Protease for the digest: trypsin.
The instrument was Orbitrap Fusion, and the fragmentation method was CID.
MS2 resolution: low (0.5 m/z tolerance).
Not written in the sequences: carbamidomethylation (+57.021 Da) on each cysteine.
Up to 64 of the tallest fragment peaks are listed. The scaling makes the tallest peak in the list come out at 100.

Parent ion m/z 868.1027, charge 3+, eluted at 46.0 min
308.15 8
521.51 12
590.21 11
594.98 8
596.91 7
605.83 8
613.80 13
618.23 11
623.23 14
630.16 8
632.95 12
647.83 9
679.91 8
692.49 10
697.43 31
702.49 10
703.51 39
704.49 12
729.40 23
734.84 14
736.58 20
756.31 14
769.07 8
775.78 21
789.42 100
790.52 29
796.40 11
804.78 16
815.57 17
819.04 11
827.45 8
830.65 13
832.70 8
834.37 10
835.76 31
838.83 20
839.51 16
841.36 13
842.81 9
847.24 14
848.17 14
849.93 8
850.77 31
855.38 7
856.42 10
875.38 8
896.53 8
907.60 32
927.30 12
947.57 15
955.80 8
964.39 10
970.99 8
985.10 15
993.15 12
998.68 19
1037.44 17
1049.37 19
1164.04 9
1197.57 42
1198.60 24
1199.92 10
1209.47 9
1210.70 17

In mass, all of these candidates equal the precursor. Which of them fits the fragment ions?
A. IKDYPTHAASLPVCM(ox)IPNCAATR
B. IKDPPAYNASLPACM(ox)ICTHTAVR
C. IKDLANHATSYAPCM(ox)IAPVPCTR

Best fit: A
Matched b and y ions: 15 for A, 2 for B and 3 for C.

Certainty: 0.99
Ions assigned: y(7) at 789.42; y(9) +M(ox)I at 1049.37; y(10) +C at 1209.47; y(12) 2+ +PV at 703.51; y(15) 2+ +ASL at 838.83; b(7) at 855.38; b(11) at 1197.57; b(12) 2+ +P at 647.83; b(13) 2+ +V at 697.43; b(15) 2+ +CM(ox) at 850.77; b(16) 2+ +I at 907.60; b(17) 2+ +P at 955.80; b(21) 2+ at 1164.04; a(7) at 827.45; y(22) 3+ or y(15)-NH3 2+ at 830.65; y(7) isotope at 790.52; b(11) isotope at 1198.60